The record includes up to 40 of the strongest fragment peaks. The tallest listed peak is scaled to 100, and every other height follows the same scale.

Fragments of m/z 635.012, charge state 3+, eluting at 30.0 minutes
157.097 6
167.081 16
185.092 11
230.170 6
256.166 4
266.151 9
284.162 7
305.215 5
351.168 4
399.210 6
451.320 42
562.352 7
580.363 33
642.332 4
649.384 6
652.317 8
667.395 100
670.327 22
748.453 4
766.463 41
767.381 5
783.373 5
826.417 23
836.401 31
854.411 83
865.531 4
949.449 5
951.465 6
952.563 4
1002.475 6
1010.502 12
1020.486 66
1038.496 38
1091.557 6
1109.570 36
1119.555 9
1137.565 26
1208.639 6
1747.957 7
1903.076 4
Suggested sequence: AGGGRPSSPSPSVVSEK[+304.2071], secure
Mods: a TMTpro tag on K17 | Molecular formula: C74[13C]7H136N22[15N]2O28 | Share of listed intensity explained: 93% | Bonds covered: 10 of 16 | Protein: Calcium-dependent secretion activator 1 (Cadps, Q62717) | Location: 82-98 | Organism: Rattus norvegicus | Order taken from the database: A1-R5, P6-S8
Assigned peaks:
int PS-CO	157.097
int PS-H2O	167.081
int PS	185.092
int PSV-H2O	266.151
int PSV	284.162
intact tag	305.215
b5	399.210
y1	451.320
y2-H2O	562.352
y2	580.363
a8	642.332
y3-H2O	649.384
b8-H2O	652.317
y3	667.395
b8	670.327
y4-H2O	748.453
y4	766.463
b9	767.381
a10	826.417
b10-H2O	836.401
b10	854.411
y5	865.531
b11	951.465
y6	952.563
a12	1010.502
b12-H2O	1020.486
b12	1038.496
a13	1109.570
b13-H2O	1119.555
b13	1137.565

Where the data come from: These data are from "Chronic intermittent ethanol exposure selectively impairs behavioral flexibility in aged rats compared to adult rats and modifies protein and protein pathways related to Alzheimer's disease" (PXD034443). The origin of the sample is Rattus norvegicus. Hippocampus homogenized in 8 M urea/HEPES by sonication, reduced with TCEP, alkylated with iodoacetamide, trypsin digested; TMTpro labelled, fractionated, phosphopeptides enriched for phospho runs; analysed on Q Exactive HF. Recorded for this sample: material: hippocampus; time: young adult (8 weeks old at start); tmt mix: ethanol gavage and water gavage rats; fraction: 15. Protease: trypsin. Mass spectrometer: Q Exactive HF.